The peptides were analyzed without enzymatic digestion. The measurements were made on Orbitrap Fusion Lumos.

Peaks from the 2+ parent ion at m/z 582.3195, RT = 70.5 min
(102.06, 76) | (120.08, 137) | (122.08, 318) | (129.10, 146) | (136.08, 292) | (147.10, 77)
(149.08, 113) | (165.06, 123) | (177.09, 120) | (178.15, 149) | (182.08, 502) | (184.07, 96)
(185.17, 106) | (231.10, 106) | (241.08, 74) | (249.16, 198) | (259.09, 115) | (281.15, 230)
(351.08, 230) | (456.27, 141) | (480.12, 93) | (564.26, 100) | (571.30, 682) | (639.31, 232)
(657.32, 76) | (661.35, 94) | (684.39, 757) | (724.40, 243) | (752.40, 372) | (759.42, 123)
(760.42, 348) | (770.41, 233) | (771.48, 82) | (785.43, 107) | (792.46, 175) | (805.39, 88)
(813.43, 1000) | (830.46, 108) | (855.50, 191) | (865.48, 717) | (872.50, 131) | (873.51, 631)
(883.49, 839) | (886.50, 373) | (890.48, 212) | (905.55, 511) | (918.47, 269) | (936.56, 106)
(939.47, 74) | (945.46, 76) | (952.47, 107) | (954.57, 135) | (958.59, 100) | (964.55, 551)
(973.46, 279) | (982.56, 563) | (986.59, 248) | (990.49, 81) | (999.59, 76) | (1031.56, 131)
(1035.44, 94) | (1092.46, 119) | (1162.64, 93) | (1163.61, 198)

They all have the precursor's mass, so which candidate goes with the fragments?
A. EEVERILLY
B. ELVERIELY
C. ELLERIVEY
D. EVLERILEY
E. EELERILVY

Option E.

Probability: 99%
Annotation: 102.06 = a1, 136.08 = Y immonium, 182.08 = y1, 231.10 = a2, 241.08 = b2-H2O, 259.09 = b2, 281.15 = y2, 639.31 = b5-H2O, 657.32 = b5, 752.40 = b6-H2O, 770.41 = b6, 792.46 = y6, 855.50 = a7, 865.48 = b7-H2O, 883.49 = b7, 905.55 = y7, 954.57 = a8, 964.55 = b8-H2O, 982.56 = b8